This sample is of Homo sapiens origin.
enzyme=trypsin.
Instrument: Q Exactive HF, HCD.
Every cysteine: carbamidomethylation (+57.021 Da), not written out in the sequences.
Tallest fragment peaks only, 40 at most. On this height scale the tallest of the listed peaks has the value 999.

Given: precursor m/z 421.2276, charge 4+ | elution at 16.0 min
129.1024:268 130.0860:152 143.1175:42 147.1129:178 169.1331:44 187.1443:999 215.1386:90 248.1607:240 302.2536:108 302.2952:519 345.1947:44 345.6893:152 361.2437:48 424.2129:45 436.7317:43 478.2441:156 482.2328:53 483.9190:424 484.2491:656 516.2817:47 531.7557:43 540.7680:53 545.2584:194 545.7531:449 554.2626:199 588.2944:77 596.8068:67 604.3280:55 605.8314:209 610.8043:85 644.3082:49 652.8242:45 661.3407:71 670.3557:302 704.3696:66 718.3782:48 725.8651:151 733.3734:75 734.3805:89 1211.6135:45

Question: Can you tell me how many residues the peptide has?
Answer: Residues: 14.

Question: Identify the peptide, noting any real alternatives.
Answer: TLQELRAHENEITK (confidence 99%)

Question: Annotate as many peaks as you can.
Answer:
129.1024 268 y1-H2O+
130.0860 152 y1-NH3+
143.1175 42 none
147.1129 178 y1+
169.1331 44 none
187.1443 999 a2+
215.1386 90 b2+
248.1607 240 y2+
302.2536 108 none
302.2952 519 none
345.1947 44 none
345.6893 152 none
361.2437 48 y3+
424.2129 45 none
436.7317 43 none
478.2441 156 none
482.2328 53 none
483.9190 424 none
484.2491 656 none
516.2817 47 none
531.7557 43 none
540.7680 53 none
545.2584 194 none
545.7531 449 none
554.2626 199 none
588.2944 77 b10-NH3++
596.8068 67 b10++
604.3280 55 y5+
605.8314 209 y10++
610.8043 85 none
644.3082 49 none
652.8242 45 none
661.3407 71 none
670.3557 302 y11++
704.3696 66 none
718.3782 48 none
725.8651 151 y12-NH3++
733.3734 75 y6+
734.3805 89 y12++
1211.6135 45 none

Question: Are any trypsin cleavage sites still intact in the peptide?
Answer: Missed cleavage count: 1; located after R6.

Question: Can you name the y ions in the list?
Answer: y1, y2, y3, y5, y6, y10, y11 and y12.

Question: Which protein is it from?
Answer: Decorin (DCN, P07585), residues 151 to 164.

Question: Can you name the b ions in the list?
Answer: b2 and b10.